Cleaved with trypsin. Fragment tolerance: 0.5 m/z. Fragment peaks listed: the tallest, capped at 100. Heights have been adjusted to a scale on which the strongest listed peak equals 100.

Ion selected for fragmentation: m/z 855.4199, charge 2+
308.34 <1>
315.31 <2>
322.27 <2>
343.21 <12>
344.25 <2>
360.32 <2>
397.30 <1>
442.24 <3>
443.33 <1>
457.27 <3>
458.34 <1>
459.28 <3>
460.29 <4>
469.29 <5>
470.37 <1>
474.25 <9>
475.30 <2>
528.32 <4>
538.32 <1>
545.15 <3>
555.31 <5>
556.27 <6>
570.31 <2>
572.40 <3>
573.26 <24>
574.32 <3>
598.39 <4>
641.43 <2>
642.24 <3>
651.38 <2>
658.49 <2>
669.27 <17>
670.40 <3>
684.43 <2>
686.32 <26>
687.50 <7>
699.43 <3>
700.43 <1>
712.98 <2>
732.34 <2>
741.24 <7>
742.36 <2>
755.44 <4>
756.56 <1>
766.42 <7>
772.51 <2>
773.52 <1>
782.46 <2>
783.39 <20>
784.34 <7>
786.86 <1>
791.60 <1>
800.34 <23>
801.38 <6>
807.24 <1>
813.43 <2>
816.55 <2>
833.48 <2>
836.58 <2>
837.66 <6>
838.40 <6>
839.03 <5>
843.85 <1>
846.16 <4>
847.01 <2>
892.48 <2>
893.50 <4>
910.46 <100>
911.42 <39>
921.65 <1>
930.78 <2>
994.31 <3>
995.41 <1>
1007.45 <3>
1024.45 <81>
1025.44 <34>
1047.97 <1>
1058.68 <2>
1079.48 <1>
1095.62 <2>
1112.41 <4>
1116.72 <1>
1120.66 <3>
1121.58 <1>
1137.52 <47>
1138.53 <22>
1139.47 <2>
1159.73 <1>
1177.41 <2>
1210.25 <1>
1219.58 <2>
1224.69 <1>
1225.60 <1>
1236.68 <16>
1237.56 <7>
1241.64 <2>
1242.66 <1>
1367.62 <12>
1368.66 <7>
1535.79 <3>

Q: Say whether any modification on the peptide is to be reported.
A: No, none.

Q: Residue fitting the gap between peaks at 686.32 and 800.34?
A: Gap: 114.02 | Match: asparagine (N) | Residue mass: 114.04

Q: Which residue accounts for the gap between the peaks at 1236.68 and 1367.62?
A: Gap: 130.94 | Match: methionine (M) | Residue mass: 131.04

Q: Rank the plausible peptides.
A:
* NDIMVLNPNTEFFR (prob. 0.99)

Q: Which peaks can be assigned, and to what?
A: 343.21 b3; 457.27 b4-NH3; 458.34 b4-NH3 M+1; 469.29 y3; 470.37 y3 M+1; 474.25 b4; 475.30 b4 M+1; 555.31 b5-H2O; 556.27 b5-NH3; 573.26 b5; 574.32 b5 M+1; 598.39 y4; 669.27 b6-NH3; 670.40 b6-NH3 M+1; 684.43 y11 2+; 686.32 b6; 687.50 b6 M+1; 699.43 y5; 700.43 y5 M+1; 782.46 b7-H2O; 783.39 b7-NH3; 784.34 b7-NH3 M+1; 800.34 b7; 801.38 b7 M+1; 892.48 y7-H2O; 910.46 y7; 911.42 y7 M+1; 1007.45 y8-NH3; 1024.45 y8; 1025.44 y8 M+1; 1112.41 b10; 1137.52 y9; 1138.53 y9 M+1; 1219.58 y10-NH3; 1236.68 y10; 1237.56 y10 M+1; 1367.62 y11; 1368.66 y11 M+1; 1535.79 b13

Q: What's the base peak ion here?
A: The annotation at m/z 910.46 is y7, which stands for the last 7 residues (PNTEFFR), charge 1+.

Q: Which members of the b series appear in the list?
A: b3, b4, b5, b6, b7, b10 and b13.